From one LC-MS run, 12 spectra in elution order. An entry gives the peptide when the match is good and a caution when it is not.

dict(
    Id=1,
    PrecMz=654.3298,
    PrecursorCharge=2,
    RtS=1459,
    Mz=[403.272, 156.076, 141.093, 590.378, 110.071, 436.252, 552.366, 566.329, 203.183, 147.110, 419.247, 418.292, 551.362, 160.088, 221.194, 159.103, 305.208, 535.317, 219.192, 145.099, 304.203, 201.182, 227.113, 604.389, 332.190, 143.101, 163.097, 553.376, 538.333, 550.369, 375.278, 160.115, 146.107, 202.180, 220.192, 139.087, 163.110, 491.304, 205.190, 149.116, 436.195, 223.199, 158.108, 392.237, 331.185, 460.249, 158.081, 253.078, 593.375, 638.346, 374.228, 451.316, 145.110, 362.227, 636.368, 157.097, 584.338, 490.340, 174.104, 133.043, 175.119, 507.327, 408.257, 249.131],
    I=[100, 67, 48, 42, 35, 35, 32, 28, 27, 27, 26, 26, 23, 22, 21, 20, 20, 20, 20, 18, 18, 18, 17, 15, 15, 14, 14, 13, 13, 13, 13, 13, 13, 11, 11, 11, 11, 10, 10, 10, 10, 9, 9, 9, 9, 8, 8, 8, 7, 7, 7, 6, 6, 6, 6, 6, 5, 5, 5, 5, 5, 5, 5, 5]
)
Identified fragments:
156.08 → y1 +H
227.11 → y2 +A
491.30 → b2 +(+304.21)-SV
604.39 → b3 +I
110.07 → H immonium
133.04 → C(cam) immonium
Match: (+304.21)-SVIC(+57.02)ESTAH
Chance of being right: 30%
Competing matches: something unlisted [70%]

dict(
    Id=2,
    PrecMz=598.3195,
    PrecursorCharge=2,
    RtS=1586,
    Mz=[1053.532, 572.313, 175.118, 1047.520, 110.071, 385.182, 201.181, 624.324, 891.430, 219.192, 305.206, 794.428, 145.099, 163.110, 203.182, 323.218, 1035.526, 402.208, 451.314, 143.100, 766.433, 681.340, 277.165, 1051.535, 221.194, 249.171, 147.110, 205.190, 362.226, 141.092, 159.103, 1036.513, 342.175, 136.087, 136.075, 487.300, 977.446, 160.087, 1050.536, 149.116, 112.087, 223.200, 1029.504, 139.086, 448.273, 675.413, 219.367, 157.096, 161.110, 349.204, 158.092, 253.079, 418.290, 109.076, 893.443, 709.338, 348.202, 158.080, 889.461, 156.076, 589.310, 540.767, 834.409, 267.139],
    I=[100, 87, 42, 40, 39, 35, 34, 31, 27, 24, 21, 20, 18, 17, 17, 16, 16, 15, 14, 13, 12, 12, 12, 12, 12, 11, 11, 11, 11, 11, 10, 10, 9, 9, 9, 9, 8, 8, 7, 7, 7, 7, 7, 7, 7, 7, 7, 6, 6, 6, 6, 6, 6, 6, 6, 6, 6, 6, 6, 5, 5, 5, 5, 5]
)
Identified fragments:
175.12 → y1 +R
402.21 → y4 +P(+15.99)GG
572.31 → y6 +GL
834.41 → y8 +FD
362.23 → b1 +(+304.21)-G
624.32 → b3 +FD
681.34 → b4 +G
794.43 → b5 +L
158.09 → y1-NH3
385.18 → y4-NH3
889.46 → b6-H2O
766.43 → a5
589.31 → parent-H2O++
112.09 → R-NH3 immonium
Match: (+304.21)-GFDGLP(+15.99)GGR
Chance of being right: 60%
Competing matches: something unlisted [40%]

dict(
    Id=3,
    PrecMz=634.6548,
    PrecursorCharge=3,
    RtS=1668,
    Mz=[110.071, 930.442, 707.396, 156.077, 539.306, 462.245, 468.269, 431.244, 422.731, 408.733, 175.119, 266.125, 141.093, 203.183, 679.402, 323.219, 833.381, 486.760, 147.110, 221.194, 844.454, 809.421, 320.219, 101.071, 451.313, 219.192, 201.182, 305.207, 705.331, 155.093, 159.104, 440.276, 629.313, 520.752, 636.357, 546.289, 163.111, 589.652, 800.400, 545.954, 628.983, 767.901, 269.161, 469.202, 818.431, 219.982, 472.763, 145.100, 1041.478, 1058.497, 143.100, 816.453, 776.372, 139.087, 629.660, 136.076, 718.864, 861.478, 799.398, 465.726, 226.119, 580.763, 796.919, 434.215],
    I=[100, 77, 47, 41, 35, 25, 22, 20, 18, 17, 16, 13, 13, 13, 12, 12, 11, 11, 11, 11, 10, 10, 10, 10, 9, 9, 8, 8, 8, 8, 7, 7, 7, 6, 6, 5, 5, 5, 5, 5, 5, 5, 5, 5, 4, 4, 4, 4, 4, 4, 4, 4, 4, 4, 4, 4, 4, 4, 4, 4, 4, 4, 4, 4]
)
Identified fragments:
175.12 → y1 +R
462.25 → y3 +WT
705.33 → y6 +AGD
776.37 → y7 +A
833.38 → y8 +G
930.44 → y9 +P
465.73 → y9++
1058.50 → y10 +Q
468.27 → b1 +(+304.21)-Y
539.31 → b2 +A
636.36 → b3 +P
707.40 → b4 +A
844.45 → b5 +H
422.73 → b5++
486.76 → b6++ +Q
1041.48 → y10-NH3
520.75 → y10-H2O++
440.28 → a1
679.40 → a4
628.98 → parent-NH3+++
226.12 → int QP
266.13 → int HQ
469.20 → int PGAAGD
101.07 → Q immonium
110.07 → H immonium
136.08 → Y immonium
629.31 → parent-NH3+++ isotope
Match: (+304.21)-YAPAHQPGAAGDWTR
Chance of being right: 99%
PTMs: an iTRAQ 8-plex tag on the N-terminus; Calculated monoisotopic mass: 1900.9487 Da

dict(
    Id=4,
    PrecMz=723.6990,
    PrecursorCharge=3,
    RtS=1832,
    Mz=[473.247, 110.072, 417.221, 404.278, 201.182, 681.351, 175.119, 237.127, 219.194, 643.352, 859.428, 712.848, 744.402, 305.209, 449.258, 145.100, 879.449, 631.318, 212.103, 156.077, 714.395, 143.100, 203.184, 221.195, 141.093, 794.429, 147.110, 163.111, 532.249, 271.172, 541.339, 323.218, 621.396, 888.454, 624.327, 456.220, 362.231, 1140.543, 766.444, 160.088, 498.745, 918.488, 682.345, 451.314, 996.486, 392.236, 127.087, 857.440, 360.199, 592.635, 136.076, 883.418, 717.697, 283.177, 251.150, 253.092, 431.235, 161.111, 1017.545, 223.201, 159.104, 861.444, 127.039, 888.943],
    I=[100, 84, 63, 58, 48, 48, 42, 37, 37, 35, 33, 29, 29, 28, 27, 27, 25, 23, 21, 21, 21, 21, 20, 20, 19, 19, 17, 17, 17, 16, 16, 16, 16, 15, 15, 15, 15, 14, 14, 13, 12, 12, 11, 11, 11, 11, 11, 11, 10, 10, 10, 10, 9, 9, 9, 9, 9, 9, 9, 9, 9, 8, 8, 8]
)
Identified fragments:
175.12 → y1 +R
360.20 → y3 +NA
417.22 → y4 +G
532.25 → y5 +D
631.32 → y6 +V
744.40 → y7 +I
859.43 → y8 +D
996.49 → y9 +H
498.75 → y9++
1140.54 → y11 +GS
404.28 → b1 +(+304.21)-V
541.34 → b2 +H
271.17 → b2++
392.24 → b4++ +LE
449.26 → b5++ +N
712.85 → b10++
717.70 → parent-NH3+++
110.07 → H immonium
Match: (+304.21)-VHLENMGSHDIVDGNAR via the M+1 peak
Chance of being right: 99%
PTMs: an iTRAQ 8-plex tag on the N-terminus; Calculated monoisotopic mass: 2167.0747 Da

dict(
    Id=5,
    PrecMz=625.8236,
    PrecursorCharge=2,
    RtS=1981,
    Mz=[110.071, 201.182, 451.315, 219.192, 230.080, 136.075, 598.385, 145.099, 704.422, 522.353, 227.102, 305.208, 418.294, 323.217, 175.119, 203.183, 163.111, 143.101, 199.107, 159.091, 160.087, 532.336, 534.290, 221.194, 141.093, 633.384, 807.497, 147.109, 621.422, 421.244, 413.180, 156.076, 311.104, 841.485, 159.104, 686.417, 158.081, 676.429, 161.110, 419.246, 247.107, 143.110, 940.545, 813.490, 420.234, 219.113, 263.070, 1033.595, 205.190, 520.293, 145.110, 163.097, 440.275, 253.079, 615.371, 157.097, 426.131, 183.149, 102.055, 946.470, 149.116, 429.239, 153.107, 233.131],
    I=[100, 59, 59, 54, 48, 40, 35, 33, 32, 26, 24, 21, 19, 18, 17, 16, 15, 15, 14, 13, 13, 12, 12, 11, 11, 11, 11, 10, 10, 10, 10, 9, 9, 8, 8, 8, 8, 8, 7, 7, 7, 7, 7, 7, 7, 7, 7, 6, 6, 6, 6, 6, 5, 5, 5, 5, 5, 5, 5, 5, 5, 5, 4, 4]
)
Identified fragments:
451.32 → y1 +K(+304.21)
598.39 → y2 +F
940.55 → y5 +DNI
311.10 → b2 +YM(+15.99)
426.13 → b3 +D
807.50 → y4-H2O
247.11 → b2-CH4SO
136.08 → Y immonium
305.21 → tag ion
Match: YM(+15.99)DNIFK(+304.21)
Chance of being right: 50%
Competing matches: something unlisted [50%]

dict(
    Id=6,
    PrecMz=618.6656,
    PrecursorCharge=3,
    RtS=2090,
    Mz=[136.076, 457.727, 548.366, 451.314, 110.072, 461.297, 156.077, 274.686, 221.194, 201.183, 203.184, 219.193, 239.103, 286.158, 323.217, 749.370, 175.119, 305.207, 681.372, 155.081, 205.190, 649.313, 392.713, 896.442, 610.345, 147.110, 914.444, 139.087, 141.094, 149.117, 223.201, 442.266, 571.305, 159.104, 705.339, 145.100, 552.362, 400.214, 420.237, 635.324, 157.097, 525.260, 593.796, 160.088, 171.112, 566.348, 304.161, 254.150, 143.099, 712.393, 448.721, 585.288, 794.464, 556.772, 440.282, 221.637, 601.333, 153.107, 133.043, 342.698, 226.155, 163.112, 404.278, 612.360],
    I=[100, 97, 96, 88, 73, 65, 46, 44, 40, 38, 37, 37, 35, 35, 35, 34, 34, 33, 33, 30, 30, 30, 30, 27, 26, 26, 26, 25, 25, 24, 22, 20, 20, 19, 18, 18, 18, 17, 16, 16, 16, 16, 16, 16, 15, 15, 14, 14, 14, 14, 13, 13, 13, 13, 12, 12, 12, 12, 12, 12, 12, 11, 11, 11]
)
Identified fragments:
451.31 → y1 +K(+304.21)
548.37 → y2 +P
274.69 → y2++
442.27 → b1 +(+304.21)-H
221.64 → b1++
571.31 → b2 +E
286.16 → b2++
342.70 → b3++ +I
400.21 → b4++ +D
914.44 → b5 +D
457.73 → b5++
896.44 → b5-H2O
448.72 → b5-H2O++
110.07 → H immonium
136.08 → Y immonium
305.21 → tag ion
Match: (+304.21)-HEIDDYLDPK(+304.21) via the M+1 peak
Chance of being right: 99%
PTMs: an iTRAQ 8-plex tag on the N-terminus and an iTRAQ 8-plex tag on K10; Calculated monoisotopic mass: 1851.9828 Da

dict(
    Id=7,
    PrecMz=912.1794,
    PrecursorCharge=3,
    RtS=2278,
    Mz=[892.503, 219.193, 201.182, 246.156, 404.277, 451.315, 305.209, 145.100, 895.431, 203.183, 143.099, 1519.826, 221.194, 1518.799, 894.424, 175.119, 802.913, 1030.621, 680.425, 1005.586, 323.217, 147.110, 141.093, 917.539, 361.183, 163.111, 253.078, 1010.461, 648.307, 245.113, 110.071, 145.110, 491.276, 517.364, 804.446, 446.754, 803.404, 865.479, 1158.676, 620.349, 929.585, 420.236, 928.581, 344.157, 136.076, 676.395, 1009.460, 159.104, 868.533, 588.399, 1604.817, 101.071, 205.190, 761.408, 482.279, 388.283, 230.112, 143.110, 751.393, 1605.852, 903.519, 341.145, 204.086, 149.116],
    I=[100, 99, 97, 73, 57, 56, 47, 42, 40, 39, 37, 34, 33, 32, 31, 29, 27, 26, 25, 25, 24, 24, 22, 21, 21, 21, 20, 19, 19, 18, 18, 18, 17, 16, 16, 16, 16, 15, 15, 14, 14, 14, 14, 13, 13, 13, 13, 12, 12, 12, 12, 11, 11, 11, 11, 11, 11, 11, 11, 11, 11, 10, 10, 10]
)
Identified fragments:
451.32 → y1 +K(+304.21)
680.43 → y3 +TQ
892.50 → y5 +PD
446.75 → y5++
1005.59 → y6 +I
676.40 → b3 +K(+304.21)QD
804.45 → b4 +Q
917.54 → b5 +L
1030.62 → b6 +L
1158.68 → b7 +Q
865.48 → b12++
344.16 → int TQN
101.07 → Q immonium
Match: K(+304.21)QDQLLQETQNVIPDTQK(+304.21)
Chance of being right: 95%
PTMs: an iTRAQ 8-plex tag on K1 and an iTRAQ 8-plex tag on K18; Calculated monoisotopic mass: 2733.5122 Da

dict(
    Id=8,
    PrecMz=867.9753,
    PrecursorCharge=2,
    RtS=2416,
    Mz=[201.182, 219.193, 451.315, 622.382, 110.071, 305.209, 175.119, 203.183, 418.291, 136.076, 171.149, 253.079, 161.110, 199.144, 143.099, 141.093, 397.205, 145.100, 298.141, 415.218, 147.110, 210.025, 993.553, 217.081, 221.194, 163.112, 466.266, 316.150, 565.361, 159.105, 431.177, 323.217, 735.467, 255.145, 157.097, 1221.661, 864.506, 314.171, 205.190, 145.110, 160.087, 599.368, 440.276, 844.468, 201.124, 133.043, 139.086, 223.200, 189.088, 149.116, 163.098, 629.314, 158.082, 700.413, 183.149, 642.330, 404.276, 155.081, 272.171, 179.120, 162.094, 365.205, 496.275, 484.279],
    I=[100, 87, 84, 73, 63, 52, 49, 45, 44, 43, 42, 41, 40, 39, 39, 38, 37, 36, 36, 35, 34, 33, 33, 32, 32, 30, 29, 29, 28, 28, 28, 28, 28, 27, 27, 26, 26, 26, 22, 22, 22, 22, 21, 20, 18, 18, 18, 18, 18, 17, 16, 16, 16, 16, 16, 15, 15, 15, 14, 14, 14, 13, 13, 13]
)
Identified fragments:
451.32 → y1 +K(+304.21)
565.36 → y2 +N
622.38 → y3 +G
735.47 → y4 +L
864.51 → y5 +E
993.55 → y6 +E
1221.66 → y8 +DI
199.14 → b2 +VV
314.17 → b3 +D
415.22 → b4 +T
629.31 → b6 +VD
397.21 → b4-H2O
496.28 → b5-H2O
171.15 → a2
298.14 → int VDT-H2O
316.15 → int VDT
431.18 → int DTVD
Match: VVDTVDIEELGNK(+304.21)
Chance of being right: 99%
PTMs: an iTRAQ 8-plex tag on K13; Calculated monoisotopic mass: 1733.9354 Da

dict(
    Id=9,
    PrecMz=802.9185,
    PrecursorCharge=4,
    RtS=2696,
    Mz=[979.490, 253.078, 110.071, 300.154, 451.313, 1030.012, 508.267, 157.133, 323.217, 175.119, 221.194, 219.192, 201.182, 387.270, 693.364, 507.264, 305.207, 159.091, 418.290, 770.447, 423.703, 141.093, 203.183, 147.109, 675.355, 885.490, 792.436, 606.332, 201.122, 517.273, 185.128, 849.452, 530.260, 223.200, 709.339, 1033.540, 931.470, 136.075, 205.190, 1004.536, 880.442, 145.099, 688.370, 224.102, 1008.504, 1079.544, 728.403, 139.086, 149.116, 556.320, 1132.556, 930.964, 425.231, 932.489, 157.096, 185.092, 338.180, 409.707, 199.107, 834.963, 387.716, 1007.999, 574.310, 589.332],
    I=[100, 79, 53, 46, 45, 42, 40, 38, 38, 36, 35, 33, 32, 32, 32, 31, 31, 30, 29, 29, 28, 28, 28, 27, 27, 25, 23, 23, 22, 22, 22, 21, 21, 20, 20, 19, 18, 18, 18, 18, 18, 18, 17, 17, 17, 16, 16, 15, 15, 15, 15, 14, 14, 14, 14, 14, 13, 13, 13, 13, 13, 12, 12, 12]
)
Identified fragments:
175.12 → y1 +R
387.27 → y3 +VL
589.33 → y5 +SD
1004.54 → y10
880.44 → y17++
930.96 → y18++ +T
979.49 → y19++ +P
1030.01 → y20++ +T
1079.54 → y21++ +V
507.26 → b2 +(+304.21)-SD
606.33 → b3 +V
693.36 → b4 +S
792.44 → b5 +V
849.45 → b6 +G
675.36 → b4-H2O
932.49 → b7-H2O
1033.54 → b8-H2O
300.15 → int TPT
159.09 → W immonium
931.47 → y18++ isotope
Match: (+304.21)-SDVSVGTTVTPTGWGRPSDSASGISDVLR
Chance of being right: 99%
PTMs: an iTRAQ 8-plex tag on the N-terminus; Calculated monoisotopic mass: 3207.6315 Da

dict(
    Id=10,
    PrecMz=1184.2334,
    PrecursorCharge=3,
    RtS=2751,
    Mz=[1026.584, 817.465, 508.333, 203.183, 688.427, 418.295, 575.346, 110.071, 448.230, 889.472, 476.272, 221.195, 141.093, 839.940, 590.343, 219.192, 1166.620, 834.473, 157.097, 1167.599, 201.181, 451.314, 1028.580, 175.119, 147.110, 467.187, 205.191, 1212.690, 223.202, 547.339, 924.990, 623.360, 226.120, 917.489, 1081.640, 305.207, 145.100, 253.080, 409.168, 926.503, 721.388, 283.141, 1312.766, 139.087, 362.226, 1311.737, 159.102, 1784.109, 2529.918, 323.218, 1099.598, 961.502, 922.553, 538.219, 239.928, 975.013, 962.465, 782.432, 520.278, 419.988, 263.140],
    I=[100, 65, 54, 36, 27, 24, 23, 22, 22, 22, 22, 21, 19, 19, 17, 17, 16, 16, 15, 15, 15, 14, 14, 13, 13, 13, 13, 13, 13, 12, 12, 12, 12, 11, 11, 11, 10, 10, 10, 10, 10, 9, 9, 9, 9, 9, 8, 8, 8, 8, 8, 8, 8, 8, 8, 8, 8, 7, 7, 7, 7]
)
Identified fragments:
451.31 → y1 +K(+304.21)
508.33 → y2 +G
623.36 → y3 +N(+0.98)
362.23 → b1 +(+304.21)-G
476.27 → b2 +N
575.35 → b3 +V
688.43 → b4 +L
817.47 → b5 +E
1099.60 → b8 +PQG
1212.69 → b9 +I
1311.74 → b10 +V
782.43 → b12++ +HD
839.94 → b13++ +D
889.47 → b14++ +V
924.99 → b15++ +A
547.34 → a3
283.14 → int PQG
467.19 → int VHDD
110.07 → H immonium
Match: (+304.21)-GNVLEPQGIVHDDVAVANMEMEC(+57.02)DN(+0.98)GK(+304.21)
Chance of being right: 90%
PTMs: an iTRAQ 8-plex tag on the N-terminus, carbamidomethylation on C23, deamidation on N25 and an iTRAQ 8-plex tag on K27; Calculated monoisotopic mass: 3549.6999 Da

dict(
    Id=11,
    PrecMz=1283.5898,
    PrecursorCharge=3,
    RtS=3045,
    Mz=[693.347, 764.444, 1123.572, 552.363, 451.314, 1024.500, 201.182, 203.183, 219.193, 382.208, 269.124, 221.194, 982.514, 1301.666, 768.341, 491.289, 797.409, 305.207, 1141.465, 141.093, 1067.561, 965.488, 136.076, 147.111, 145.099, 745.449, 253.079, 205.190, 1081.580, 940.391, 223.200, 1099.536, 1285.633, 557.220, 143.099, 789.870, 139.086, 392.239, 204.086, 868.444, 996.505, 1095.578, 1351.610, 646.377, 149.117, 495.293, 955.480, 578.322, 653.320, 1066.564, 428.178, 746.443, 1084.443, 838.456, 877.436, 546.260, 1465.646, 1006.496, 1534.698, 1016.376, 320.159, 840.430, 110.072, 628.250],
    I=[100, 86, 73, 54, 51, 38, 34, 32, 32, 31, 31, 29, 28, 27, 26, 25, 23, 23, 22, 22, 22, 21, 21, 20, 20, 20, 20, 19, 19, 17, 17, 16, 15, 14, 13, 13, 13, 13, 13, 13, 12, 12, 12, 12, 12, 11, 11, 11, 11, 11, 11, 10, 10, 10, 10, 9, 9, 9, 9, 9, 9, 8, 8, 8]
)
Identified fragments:
451.31 → y1 +K(+304.21)
552.36 → y2 +T
764.44 → y4 +PD
982.51 → y5 +W(+31.99)
1081.58 → y6 +V
1301.67 → y8 +GY
491.29 → b1 +(+304.21)-W
578.32 → b2 +S
693.35 → b3 +D
877.44 → b5 +PS
1024.50 → b6 +F
1123.57 → b7 +V
965.49 → y5-NH3
1006.50 → b6-H2O
996.51 → a6
1095.58 → a7
320.16 → int VGY
428.18 → int PSDQ
557.22 → int PSDQE
628.25 → int PSDQEA
136.08 → Y immonium
Match: (+304.21)-WSDPSFVPSDQEAGTDDYM(+15.99)VGYVW(+31.99)PDTK(+304.21)
Chance of being right: 30%
Competing matches: (+304.21)-WSDPSFVP(+15.99)SDQEAGTDDYMVGYVW(+31.99)PDTK(+304.21) [10%]; something unlisted [60%]
The doubt is over which residue is modified.

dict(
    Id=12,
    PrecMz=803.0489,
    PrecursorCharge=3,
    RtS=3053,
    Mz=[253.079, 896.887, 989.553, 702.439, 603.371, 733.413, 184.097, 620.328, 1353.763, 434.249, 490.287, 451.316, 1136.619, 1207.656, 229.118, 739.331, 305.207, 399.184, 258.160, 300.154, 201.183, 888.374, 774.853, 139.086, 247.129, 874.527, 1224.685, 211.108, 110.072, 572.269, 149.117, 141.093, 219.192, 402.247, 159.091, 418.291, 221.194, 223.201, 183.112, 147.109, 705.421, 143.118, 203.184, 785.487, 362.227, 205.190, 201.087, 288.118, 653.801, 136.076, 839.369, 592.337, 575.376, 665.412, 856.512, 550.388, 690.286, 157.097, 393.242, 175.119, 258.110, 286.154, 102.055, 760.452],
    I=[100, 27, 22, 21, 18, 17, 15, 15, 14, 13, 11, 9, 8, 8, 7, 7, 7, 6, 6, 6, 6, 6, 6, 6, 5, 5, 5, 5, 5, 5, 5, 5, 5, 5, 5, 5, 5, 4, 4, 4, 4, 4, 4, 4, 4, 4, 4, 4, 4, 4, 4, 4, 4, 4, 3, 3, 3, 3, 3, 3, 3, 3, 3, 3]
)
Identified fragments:
620.33 → b2 +(+304.21)-WE
572.27 → b6++
653.80 → b7++ +Y
739.33 → b9++ +GN
774.85 → b10++ +A
839.37 → b11++ +E
896.89 → b12++ +D
888.37 → b12-NH3++
592.34 → a2
102.06 → E immonium
110.07 → H immonium
136.08 → Y immonium
159.09 → W immonium
Match: (+304.21)-WEEEHQYGNAEDIAEGII
Chance of being right: 80%
Competing matches: something unlisted [20%]

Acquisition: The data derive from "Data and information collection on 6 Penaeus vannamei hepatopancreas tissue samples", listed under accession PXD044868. The biological material was derived from Penaeus vannamei. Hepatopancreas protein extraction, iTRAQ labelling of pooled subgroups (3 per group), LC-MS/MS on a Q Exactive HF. Experimental condition: material: hepatopancreas; treatment: white spot syndrome virus infection; time: 12 h post infection. The digesting enzyme was trypsin. The instrument used was Q Exactive HF.